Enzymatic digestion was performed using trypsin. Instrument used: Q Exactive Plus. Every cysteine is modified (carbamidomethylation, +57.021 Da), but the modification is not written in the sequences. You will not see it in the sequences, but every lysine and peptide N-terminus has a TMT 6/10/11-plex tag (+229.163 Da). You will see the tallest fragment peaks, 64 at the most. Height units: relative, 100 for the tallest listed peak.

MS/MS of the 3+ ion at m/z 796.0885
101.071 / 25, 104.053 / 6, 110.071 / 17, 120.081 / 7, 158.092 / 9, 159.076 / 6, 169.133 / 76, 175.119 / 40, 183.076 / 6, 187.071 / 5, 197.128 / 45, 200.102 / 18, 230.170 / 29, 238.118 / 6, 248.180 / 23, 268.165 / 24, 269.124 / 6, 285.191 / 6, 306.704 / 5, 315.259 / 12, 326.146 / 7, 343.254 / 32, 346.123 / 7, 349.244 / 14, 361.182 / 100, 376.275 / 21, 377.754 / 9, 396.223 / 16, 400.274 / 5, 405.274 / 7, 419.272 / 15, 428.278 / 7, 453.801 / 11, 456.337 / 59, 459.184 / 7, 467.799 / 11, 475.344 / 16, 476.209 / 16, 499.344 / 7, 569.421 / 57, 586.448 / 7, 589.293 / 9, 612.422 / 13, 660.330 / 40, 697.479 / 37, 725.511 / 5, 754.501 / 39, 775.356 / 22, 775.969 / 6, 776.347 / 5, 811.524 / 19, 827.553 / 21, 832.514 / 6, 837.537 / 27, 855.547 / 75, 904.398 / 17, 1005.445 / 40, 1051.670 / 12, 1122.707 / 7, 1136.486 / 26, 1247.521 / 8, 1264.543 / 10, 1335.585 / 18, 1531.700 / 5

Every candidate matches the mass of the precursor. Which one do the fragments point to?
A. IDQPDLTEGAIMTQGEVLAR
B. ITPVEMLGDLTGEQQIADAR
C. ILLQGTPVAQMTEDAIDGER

Candidate C.

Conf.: 0.99
Explained peaks:
imm. Q	101.071
imm. M	104.053
y_1-NH3	158.092
internal GT	159.076
internal PV-CO	169.133
y_1	175.119
internal DA	187.071
internal PV	197.128
internal AQ	200.102
tag ion	230.170
internal PVA	268.165
a_1	315.259
b_1	343.254
internal TED	346.123
y_3	361.182
internal PVAQ	396.223
b_2	456.337
y_4-NH3	459.184
y_4	476.209
b_3	569.421
y_5	589.293
y_6	660.330
b_4	697.479
b_5	754.501
y_7	775.356
a_6	827.553
b_6-H2O	837.537
b_6	855.547
y_8	904.398
y_9	1005.445
b_8	1051.670
b_9	1122.707
y_10	1136.486
y_11-NH3	1247.521
y_11	1264.543
y_12	1335.585
y_14	1531.700